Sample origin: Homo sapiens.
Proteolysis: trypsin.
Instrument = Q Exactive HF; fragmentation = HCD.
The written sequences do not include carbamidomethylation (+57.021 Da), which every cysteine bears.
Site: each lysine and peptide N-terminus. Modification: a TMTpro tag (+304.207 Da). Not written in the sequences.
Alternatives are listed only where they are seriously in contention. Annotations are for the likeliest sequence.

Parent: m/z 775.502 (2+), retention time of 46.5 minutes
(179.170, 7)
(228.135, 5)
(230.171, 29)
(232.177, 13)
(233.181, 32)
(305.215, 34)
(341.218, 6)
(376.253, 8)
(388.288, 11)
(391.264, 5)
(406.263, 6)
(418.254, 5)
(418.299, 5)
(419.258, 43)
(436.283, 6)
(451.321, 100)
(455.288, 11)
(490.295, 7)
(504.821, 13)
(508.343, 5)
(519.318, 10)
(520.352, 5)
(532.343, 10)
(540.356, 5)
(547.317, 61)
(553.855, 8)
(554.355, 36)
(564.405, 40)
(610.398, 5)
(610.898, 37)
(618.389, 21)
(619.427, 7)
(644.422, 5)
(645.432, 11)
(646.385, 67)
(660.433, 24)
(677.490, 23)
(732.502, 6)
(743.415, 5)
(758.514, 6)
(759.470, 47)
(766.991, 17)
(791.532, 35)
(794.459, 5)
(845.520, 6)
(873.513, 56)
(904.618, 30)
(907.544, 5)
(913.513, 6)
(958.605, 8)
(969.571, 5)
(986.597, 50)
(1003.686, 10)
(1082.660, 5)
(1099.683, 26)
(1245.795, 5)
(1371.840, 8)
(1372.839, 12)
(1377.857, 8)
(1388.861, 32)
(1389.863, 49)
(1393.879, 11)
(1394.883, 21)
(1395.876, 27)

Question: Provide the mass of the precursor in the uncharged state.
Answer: From (m/z − 1.00728) × 2 we get 1548.989 Da.

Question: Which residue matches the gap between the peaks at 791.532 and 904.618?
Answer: It works out to 113.086, which fits leucine or isoleucine (L/I) (residue mass 113.084).

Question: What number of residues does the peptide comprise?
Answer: 8 residues.

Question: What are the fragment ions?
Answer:
451.321	y1
564.405	y2
677.490	y3
791.532	y4
904.618	y5
1003.686	y6
419.258	b1
547.317	b2
646.385	b3
759.470	b4
873.513	b5
986.597	b6
1099.683	b7
969.571	b6-NH3
1082.660	b7-NH3
391.264	a1
519.318	a2
618.389	a3
845.520	a5
958.605	a6
766.991	precursor-NH3²⁺
228.135	int QV
341.218	int QVL
305.215	tag ion

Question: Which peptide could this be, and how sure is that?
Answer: NQVLNLIK - 99%

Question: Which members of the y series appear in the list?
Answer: y1, y2, y3, y4, y5 and y6.

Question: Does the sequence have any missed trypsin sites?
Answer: No site was missed.

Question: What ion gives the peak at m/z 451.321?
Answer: The signal at m/z 451.321 is annotated y1: the last residue (K), charge 1+.

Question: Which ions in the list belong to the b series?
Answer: b1, b2, b3, b4, b5, b6 and b7.